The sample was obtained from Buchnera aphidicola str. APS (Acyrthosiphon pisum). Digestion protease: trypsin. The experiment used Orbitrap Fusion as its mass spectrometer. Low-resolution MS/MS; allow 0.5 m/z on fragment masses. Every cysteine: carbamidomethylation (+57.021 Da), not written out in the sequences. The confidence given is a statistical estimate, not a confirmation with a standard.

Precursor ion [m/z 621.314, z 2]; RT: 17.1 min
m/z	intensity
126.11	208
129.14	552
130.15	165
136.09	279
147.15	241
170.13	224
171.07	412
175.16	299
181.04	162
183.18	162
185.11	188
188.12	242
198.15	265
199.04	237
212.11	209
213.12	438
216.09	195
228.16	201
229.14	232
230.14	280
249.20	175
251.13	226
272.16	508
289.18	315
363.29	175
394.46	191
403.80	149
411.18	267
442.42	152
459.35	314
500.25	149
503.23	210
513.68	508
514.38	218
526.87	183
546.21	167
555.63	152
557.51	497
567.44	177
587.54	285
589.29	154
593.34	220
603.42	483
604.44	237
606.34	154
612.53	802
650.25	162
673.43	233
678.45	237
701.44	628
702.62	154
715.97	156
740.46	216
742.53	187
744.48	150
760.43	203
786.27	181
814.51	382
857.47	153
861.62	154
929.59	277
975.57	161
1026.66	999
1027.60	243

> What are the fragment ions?
175.16 y1, 188.12 a2, 198.15 b2-H2O, 216.09 b2, 272.16 y2-NH3, 289.18 y2, 411.18 b4-NH3, 459.35 y4, 513.68 y9 2+, 557.51 y10 2+, 587.54 y5, 612.53 precursor-H2O 2+, 701.44 y6, 702.62 y6 isotope, 814.51 y7, 929.59 y8, 1026.66 y9, 1027.60 y9 isotope

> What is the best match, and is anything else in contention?
* QSPDINQGINR [0.99]

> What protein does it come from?
S-adenosylmethionine synthase (metK, P57486), residues 99 to 109.